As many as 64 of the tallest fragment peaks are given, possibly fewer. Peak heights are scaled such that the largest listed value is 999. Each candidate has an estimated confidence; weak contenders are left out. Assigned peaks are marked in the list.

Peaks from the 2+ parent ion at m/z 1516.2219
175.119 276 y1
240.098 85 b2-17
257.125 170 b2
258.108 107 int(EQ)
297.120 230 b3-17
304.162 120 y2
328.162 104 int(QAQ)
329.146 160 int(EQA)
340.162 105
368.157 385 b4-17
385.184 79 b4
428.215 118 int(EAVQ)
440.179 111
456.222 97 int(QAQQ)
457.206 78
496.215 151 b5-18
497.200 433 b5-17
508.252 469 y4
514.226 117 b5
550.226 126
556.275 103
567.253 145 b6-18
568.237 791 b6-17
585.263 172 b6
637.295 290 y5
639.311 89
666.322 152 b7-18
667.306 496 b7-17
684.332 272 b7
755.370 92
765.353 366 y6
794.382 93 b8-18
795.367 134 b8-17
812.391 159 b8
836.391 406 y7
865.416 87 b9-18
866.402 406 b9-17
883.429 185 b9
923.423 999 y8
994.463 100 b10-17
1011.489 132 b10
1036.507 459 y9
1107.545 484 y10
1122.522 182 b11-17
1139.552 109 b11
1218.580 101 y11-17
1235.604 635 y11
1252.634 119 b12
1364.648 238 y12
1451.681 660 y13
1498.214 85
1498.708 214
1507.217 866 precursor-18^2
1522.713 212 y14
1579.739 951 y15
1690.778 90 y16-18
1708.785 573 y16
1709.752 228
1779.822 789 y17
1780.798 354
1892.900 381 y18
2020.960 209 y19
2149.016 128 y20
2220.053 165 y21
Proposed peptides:
- QQGAEAVQAQQLAEGASEQALSAQEGFER - 99%
Mods: none | Chemical formula: C125H199N39O49 | Protein: Laminin subunit beta-3 (LAMB3, Q13751) | Location: 1052-1080 | Organism: Homo sapiens | Order not fixed by the main ion series: G3-A4, G26-F27

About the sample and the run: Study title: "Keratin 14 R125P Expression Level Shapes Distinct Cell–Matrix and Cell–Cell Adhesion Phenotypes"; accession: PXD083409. Organism(s): Homo sapiens. Sample details: material: integrin adhesion complexes from keratinocytes; time: 72 h culture; extract: DTBP-crosslinked integrin adhesion complex isolation, in-gel trypsin digestion. The proteins were cleaved with trypsin. Instrument: Q Exactive HF.